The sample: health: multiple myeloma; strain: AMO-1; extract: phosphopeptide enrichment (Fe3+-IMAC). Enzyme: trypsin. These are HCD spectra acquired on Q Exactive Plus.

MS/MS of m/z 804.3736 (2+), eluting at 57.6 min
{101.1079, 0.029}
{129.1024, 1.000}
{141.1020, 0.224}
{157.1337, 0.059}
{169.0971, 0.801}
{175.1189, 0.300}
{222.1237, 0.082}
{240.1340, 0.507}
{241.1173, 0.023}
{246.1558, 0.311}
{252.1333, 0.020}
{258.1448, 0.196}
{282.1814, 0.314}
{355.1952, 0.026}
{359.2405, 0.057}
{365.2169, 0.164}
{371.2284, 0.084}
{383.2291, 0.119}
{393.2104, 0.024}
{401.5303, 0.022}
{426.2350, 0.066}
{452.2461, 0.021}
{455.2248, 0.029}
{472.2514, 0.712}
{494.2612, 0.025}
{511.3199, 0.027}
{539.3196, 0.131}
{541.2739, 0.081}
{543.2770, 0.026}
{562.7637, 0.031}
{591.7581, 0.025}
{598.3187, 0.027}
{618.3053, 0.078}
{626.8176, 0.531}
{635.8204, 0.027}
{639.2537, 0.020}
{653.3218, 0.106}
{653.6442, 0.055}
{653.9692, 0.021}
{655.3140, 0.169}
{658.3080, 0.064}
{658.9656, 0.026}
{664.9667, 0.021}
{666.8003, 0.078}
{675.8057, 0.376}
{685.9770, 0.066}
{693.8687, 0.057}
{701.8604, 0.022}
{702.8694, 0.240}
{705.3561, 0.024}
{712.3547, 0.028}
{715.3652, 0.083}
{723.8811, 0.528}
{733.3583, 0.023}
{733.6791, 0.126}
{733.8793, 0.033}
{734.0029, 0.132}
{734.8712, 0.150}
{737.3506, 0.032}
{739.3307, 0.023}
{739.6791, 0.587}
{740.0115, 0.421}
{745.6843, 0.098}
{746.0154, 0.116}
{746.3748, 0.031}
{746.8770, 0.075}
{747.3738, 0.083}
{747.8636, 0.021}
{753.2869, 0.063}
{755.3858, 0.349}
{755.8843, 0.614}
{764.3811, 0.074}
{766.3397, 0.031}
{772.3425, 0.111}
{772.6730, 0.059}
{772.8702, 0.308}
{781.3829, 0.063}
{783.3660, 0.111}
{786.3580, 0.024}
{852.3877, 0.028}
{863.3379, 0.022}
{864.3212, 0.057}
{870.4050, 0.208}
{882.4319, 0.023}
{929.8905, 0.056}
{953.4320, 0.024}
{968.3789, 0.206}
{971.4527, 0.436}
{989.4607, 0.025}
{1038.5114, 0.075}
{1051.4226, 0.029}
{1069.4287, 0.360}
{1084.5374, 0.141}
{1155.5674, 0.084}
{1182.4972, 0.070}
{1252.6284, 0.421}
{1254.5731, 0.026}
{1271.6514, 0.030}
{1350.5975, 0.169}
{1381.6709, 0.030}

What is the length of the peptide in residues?
14 residues in total.

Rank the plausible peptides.
KEPAITSQNS(+79.97)PEAR
P(correct): 99%
Could also be: none

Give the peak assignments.
y1+ (175.1189), y2+ (246.1558), y4+ (472.2514), y5+ (639.2537), y6+ (753.2869), y8+ (968.3789), y9+ (1069.4287), y10+ (1182.4972), y10++ (591.7581), y12+ (1350.5975), y12++ (675.8057), b2+ (258.1448), b3+ (355.1952), b4+ (426.2350), b5+ (539.3196), y4-NH3+ (455.2248), y5-H3PO4+ (541.2739), y6-H3PO4+ (655.3140), y7-H3PO4+ (783.3660), y7-H2O+ (863.3379), y7-NH3+ (864.3212), y8-H3PO4+ (870.4050), y9-H3PO4+ (971.4527), y9-H2O+ (1051.4226), y10-H3PO4+ (1084.5374), y11-H3PO4+ (1155.5674), y12-H3PO4+ (1252.6284), y12-H3PO4++ (626.8176), y12-H2O++ (666.8003), y13-H3PO4+ (1381.6709), b2-H2O+ (240.1340), b2-NH3+ (241.1173), b10-H3PO4+ (1038.5114), a1+ (101.1079), a5+ (511.3199), parent-H3PO4++ (755.3858), int. PA-CO (141.1020), int. PA (169.0971), int. PAI (282.1814), int. PAIT (383.2291), int. PAITSQ (598.3187), parent-H3PO4++ isotope (755.8843)

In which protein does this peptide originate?
Transcription elongation factor A protein 1 (TCEA1, P23193), residues 91 to 104.

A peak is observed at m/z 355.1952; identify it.
m/z 355.1952 is assigned as b3+, that is, the first 3 residues (KEP), charge 1+.

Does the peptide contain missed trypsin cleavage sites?
Missed after K1; count 1.